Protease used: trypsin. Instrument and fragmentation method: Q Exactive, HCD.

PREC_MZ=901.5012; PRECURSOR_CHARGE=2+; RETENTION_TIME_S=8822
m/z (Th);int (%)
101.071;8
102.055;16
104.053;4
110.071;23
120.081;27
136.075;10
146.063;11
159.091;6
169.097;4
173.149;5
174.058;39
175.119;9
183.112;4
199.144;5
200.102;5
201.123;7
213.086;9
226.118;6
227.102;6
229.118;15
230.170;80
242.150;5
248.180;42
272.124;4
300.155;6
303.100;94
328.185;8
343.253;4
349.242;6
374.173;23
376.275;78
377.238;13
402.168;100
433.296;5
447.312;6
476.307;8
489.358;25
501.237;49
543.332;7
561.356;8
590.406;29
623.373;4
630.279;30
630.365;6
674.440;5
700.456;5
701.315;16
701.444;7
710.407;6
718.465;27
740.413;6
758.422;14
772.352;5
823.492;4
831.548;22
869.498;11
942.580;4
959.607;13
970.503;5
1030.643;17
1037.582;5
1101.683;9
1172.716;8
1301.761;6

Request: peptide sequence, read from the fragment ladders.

Precursor record: m/z 901.5012 | charge 2+ | neutral mass 1800.988 Da.

y series, C-terminal residue first, counted from water plus a proton (19.018):
y1 376.275: +357.257 = K(+229.16)
y2 489.358: +113.083 = L/I
y3 590.406: +101.048 = T
y4 718.465: +128.059 = Q
y5 831.548: +113.083 = L/I
y6 959.607: +128.059 = Q
y7 1030.643: +71.036 = A
y8 1101.683: +71.040 = A
y9 1172.716: +71.033 = A
y10 1301.761: +129.045 = E
End of the y ladder to MH+: 500.23 = residues not identified by this step

b ions read from the N-terminal end; the starting point is a proton (1.007):
b1 174.058: +173.051 = M with the terminal +42.01
b2 303.100: +129.042 = E
b3 402.168: +99.068 = V
b4 501.237: +99.069 = V
b5 630.279: +129.042 = E
b6 701.315: +71.036 = A
b7 772.352: +71.037 = A

The spectrum matches [Acetyl]-MEVVEAAAQLQTLK[TMT6plex], whose calculated mass is 1800.986 Da. Note that the steps do not separate L from I.

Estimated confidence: 99%
Assigned peaks: 101.071 (imm(Q)), 102.055 (imm(E)), 104.053 (imm(M)), 146.063 (a1), 174.058 (b1), 199.144 (int(VV)), 200.102 (int(AQ)), 201.123 (int(EV-CO)), 229.118 (int(EV)), 230.170 (whole tag), 242.150 (int(QL)), 272.124 (int(EAA)), 300.155 (int(VEA)), 303.100 (b2), 328.185 (int(EVV)), 374.173 (a3), 376.275 (y1), 402.168 (b3), 489.358 (y2), 501.237 (b4), 590.406 (y3), 630.279 (b5), 700.456 (y4-H2O), 701.315 (b6), 701.444 (y4-NH3), 718.465 (y4), 772.352 (b7), 831.548 (y5), 942.580 (y6-NH3), 959.607 (y6), 1030.643 (y7), 1101.683 (y8), 1172.716 (y9), 1301.761 (y10)